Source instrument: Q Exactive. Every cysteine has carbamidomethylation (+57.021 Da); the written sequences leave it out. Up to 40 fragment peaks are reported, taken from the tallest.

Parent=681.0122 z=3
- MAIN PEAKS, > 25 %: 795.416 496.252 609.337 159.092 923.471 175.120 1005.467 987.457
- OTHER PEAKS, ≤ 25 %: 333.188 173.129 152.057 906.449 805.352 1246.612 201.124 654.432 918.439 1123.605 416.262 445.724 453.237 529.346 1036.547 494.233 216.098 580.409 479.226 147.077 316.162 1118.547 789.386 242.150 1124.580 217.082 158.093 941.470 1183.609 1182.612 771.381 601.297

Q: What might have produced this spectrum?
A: TDIRDM[Oxidation]GLSLQWLYSAR
Conf.: very high, 99%
Also possible: none in contention

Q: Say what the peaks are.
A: 158.093 is y1-NH3 | 159.092 is W immonium | 173.129 is int. LS-CO | 175.120 is y1 | 201.124 is int. LS | 217.082 is b2 | 242.150 is int. LQ | 316.162 is y3-NH3 | 333.188 is y3 | 453.237 is y7-H2O++ | 479.226 is y4-NH3 | 494.233 is b9-H2O++ | 496.252 is y4 | 601.297 is b5 | 609.337 is y5 | 795.416 is y6 | 805.352 is b7 | 906.449 is y7-NH3 | 918.439 is b8 | 923.471 is y7 | 941.470 is b9-CH4SO | 987.457 is b9-H2O | 1005.467 is b9 | 1036.547 is y8 | 1118.547 is b10 | 1123.605 is y9 | 1182.612 is b11-CH4SO | 1183.609 is b11-CH4SO 13C | 1246.612 is b11

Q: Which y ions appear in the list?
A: y1, y3, y4, y5, y6, y7, y8 and y9.

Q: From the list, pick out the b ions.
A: b2, b5, b7, b8, b9, b10 and b11.